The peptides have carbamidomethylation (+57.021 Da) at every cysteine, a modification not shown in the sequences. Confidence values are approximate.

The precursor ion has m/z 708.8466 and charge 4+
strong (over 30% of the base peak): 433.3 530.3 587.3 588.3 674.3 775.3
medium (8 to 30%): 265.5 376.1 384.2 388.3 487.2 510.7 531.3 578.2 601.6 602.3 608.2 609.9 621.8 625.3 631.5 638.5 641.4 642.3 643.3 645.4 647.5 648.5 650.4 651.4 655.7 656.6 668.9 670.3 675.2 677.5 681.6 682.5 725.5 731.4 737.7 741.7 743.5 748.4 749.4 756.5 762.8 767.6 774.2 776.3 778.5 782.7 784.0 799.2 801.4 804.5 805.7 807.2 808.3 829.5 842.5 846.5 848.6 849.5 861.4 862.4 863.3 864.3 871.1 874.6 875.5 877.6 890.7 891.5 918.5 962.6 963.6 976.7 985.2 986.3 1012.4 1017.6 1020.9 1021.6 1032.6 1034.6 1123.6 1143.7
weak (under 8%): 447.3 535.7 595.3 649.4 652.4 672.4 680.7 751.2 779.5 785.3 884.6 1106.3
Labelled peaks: y7 (587.3), y6 (530.3), y8 (674.3), y9 (775.3), y7 M+1 (588.3), y5 (433.3), y6 M+1 (531.3), y4 (376.1), y9 M+1 (776.3), y8 M+1 (675.2), b4-NH3 (384.2), y10 (846.5), y12 (1034.6), y14²⁺ (609.9), b22²⁺ (1123.6)
Best candidate: QGSQLNLNDHLLGHSPSSTATSGPGGGSR
How sure: 0.90
Molecular formula: C115H186N40O44
Theoretical neutral mass: 2831.3547 Da
Bond coverage: 9 of 28
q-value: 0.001
Observed mass: 2831.357 Da
Stretches of unproven order: Q1-S15, P16-S17, S18-T19, G26-R29

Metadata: Organisms in this study: Mus musculus and Rattus norvegicus. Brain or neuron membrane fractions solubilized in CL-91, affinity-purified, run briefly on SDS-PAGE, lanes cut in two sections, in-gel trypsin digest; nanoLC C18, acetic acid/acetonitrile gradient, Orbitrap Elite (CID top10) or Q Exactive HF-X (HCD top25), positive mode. Sample details: material: brain membrane fraction; treatment: affinity purification with anti-NRX1A; method: Orbitrap Elite, CID top10. Digestion protease: trypsin. Low-resolution MS/MS; allow 0.5 m/z on fragment masses.